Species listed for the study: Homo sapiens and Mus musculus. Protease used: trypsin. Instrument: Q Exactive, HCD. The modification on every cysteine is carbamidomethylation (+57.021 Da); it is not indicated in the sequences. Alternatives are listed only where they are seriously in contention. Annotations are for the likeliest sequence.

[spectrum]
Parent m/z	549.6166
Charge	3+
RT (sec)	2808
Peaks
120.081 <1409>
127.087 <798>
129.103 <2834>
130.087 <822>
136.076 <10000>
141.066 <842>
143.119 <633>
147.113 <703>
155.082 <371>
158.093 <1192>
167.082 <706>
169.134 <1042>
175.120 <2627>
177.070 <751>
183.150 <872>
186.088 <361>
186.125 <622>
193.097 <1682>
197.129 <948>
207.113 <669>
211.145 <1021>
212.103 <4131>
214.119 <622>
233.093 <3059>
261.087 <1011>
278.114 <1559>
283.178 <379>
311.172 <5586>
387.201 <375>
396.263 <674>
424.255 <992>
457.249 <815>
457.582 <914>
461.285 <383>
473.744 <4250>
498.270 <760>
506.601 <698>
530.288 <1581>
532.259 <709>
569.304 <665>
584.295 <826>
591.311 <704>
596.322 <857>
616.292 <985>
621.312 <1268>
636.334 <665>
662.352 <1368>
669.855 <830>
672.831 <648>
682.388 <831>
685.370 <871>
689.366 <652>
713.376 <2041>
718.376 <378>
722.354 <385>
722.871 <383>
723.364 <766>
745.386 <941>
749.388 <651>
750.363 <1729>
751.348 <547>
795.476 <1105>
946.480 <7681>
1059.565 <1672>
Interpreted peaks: 136.076 Y immonium, 158.093 y1-NH3, 169.134 int PV-CO, 175.120 y1, 183.150 int LP-CO, 186.125 int GK, 197.129 int PV, 211.145 int LP, 212.103 int NP, 214.119 int NV, 261.087 b2-NH3, 278.114 b2, 311.172 int PNV, 424.255 int PNVL, 457.249 y12+++, 457.582 y12+++ isotope, 461.285 y4, 473.744 y8++, 530.288 y9++, 621.312 y5, 685.370 y12++, 750.363 y6, 946.480 y8, 1059.565 y9
Candidate: YNPNVLPVQ[+0.9840]CTGKR 99%
Modified residues: deamidation on Q9
Elemental formula: C71H115N21O22S
Theoretical neutral mass: 1645.8246 Da
Error: +2.0 ppm
Backbone bonds with an ion: 7 of 13
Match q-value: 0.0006
Neutral mass: 1645.828 Da